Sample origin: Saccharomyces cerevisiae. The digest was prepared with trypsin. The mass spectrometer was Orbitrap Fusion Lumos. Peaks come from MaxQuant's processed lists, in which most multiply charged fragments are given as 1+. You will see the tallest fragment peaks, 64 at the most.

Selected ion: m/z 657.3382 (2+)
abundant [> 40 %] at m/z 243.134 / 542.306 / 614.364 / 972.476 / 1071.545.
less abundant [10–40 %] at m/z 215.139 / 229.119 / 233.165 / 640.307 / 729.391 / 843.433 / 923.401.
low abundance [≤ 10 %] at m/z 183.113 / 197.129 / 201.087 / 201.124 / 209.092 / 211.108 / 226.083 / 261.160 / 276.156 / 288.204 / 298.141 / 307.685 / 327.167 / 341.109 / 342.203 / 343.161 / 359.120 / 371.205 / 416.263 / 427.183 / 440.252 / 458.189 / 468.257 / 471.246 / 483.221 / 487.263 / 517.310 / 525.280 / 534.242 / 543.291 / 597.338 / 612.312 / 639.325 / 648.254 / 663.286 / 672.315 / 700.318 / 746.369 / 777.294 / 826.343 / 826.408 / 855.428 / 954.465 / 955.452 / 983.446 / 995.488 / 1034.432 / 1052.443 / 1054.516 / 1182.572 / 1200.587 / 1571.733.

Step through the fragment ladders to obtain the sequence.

The precursor's neutral mass is 1312.662 Da, given m/z 657.3382 and charge 2+.

y series | from C-terminus | start H2O + H+ (19.018):
y2 288.204: +269.186 = tentatively L/I + R, order unknown
y3 416.263: +128.059 = Q
y4 517.310: +101.047 = T
y5 614.364: +97.054 = P
y6 729.391: +115.027 = D
y7 843.433: +114.042 = N
y8 972.476: +129.043 = E
y9 1071.545: +99.069 = V
y10 1200.587: +129.042 = E
Subtracting the last y ion from MH+: 113.08 = L/I

The b ions, taken from the N-terminus, build up from a proton (1.007):
b2 243.134: +242.127 = tentatively E + L/I, or K + N, order unknown
b3 342.203: +99.069 = V
b4 471.246: +129.043 = E
b6 700.318: +229.072 = tentatively D + N, order unknown

Sequence with mass gaps: LEVENDPTQ<gap 269.186>. L stands for leucine or isoleucine, which have the same mass.

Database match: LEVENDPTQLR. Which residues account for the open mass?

LR accounts for the 269.186 gap (calc. 269.185).
Peptide mass: 1312.662 Da (calculated).

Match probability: 0.99
Fragment assignments:
  201.12 internal EV-CO
  211.11 internal EV-H2O
  215.14 a2
  229.12 internal EV
  243.13 b2
  288.20 y2
  307.69 y5(2+)
  327.17 internal PTQ
  341.11 internal END-H2O
  342.20 b3
  343.16 internal VEN
  359.12 internal END
  416.26 y3
  440.25 internal PTQL
  458.19 internal VEND
  471.25 b4
  517.31 y4
  597.34 y5-NH3
  614.36 y5
  700.32 b6
  729.39 y6
  826.41 y7-NH3
  843.43 y7
  954.47 y8-H2O
  955.45 y8-NH3
  972.48 y8
  1054.52 y9-NH3
  1071.55 y9
  1182.57 y10-H2O
  1200.59 y10